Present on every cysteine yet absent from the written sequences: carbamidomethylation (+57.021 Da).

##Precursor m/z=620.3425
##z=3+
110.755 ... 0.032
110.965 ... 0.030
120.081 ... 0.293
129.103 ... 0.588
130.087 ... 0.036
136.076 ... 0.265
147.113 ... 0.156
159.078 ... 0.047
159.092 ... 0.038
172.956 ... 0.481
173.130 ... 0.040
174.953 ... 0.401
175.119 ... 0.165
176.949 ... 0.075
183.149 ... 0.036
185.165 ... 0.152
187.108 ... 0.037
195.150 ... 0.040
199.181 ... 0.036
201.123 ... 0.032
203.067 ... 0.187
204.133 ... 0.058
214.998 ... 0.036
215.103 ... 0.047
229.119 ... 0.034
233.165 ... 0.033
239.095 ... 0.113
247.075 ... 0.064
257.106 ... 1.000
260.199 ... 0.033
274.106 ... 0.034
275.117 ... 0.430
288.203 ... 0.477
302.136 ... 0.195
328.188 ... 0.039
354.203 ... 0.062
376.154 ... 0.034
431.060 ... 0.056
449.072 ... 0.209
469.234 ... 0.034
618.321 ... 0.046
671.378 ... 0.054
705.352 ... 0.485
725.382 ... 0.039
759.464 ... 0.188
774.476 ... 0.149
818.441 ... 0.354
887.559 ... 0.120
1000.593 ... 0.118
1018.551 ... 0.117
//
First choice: SDVILDVVTVLSNTDIR
Estimated probability: 0.99
Close rivals: none in contention
Error: +0.5 ppm | Intensity explained: 26% | Bonds covered: 8 of 16 | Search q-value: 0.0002 | Observed mass: 1858.006 Da
Peak assignments:
- 175.119: y1+
- 288.203: y2+
- 618.321: y5+
- 705.352: y6+
- 818.441: y7+
- 1018.551: y9+
- 203.067: b2+
- 302.136: b3+
- 328.188: internal DVI

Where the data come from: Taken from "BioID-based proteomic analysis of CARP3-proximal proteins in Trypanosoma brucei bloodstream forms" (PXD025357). Derived from Trypanosoma brucei. Proteins were cut into peptides with trypsin. MS used: Q Exactive. Where isotope peaks gave a fragment's charge, it was converted to its singly charged m/z.